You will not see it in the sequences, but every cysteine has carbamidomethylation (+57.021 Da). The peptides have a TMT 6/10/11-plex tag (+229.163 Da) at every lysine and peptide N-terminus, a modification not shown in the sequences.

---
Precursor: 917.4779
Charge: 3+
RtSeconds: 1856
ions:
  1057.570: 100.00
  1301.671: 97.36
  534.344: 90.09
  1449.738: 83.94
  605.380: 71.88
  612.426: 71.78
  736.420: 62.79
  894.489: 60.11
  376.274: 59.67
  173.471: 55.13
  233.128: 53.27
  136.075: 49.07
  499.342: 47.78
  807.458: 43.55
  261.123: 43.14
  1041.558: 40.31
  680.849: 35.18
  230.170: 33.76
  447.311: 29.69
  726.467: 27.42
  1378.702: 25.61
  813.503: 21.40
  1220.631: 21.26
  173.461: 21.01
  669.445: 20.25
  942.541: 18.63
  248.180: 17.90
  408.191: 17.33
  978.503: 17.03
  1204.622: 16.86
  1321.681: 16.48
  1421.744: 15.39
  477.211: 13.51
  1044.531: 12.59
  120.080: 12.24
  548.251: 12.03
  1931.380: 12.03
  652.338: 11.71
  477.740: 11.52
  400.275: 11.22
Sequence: VAVIGGSEDYTGAPYFSAMASAK - 90%
Elemental formula: C118[13C]8H194N26[15N]2O38S
Theoretical neutral mass: 2749.4039 Da
Matched intensity: 85%
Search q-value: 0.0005
Source protein: ATP-dependent (S)-NAD(P)H-hydrate dehydratase (CTHT_0073020, G0SHQ7)
Organism: Chaetomium thermophilum
Order not fixed by the main ion series: V1-A2
Peak assignments: y1 (376.274) | y2 (447.311) | y3 (534.344) | y4 (605.380) | y5 (736.420) | y6 (807.458) | y7 (894.489) | y8 (1041.558) | y9 (1204.622) | y10 (1301.671) | b2 (400.275) | b3 (499.342) | b4 (612.426) | b5 (669.445) | b6 (726.467) | b7 (813.503) | b8 (942.541) | b9 (1057.570) | b10 (1220.631) | b11 (1321.681) | b12 (1378.702) | b13 (1449.738) | a13 (1421.744) | PY-CO internal (233.128) | PY internal (261.123) | PYF internal (408.191) | imm(F) (120.080) | imm(Y) (136.075) | tag ion (230.170)

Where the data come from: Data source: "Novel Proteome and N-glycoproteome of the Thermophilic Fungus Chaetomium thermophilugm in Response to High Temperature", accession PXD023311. organism=Thermochaetoides thermophila. Conditions of this sample: strain: CGMCC 3.17990; material: mycelium; medium: CCM medium; time: 3 days growth; temperature: 30, 50 and 55 °C mixed in one TMT set; fraction: 11. The enzyme used for digestion was trypsin. The instrument was Q Exactive Plus, and the fragmentation method was HCD.